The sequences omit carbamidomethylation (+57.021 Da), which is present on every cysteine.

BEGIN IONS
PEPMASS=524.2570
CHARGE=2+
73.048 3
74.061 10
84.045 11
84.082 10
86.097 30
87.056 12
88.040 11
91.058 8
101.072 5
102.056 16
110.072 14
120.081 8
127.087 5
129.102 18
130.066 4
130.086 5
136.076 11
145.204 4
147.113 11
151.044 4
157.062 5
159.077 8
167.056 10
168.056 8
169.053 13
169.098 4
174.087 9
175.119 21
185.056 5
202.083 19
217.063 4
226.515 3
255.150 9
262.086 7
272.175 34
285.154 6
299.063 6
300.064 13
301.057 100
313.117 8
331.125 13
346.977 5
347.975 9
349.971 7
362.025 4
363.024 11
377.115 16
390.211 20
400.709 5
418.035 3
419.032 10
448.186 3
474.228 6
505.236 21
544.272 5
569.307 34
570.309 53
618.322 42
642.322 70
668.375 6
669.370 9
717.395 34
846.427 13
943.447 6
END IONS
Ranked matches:
* NSEVLDSQR (99%)
Modified residues: none
Elemental formula: C41H70N14O18
Theoretical neutral mass: 1046.4993 Da
Matched intensity: 32%
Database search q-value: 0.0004
Measured neutral mass: 1046.499 Da
Order not shown by the fragments: N1-S2, S7-Q8
Labelled peaks:
84.045,imm(E-H2O)
86.097,imm(L/I)
87.056,a1+
88.040,imm(D)
101.072,imm(Q)
102.056,imm(E)
174.087,a2+
175.119,y1+
185.056,b2-NH3+
202.083,b2+
313.117,b3-H2O+
331.125,b3+
390.211,y3+
505.236,y4+
618.322,y5+
717.395,y6+
846.427,y7+

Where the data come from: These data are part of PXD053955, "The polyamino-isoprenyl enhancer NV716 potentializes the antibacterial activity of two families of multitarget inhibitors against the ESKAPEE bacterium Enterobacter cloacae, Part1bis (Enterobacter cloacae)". The biological material was derived from Enterobacter cloacae. Conditions of this sample: strain: ATCC 23355; material: cell lysate; extract: streptavidin enrichment of click-labelled proteins. Protein digestion was performed with trypsin. Tandem mass spectra were obtained on Q Exactive Plus. Fragments with a clear isotope pattern were recalculated as singly charged ions.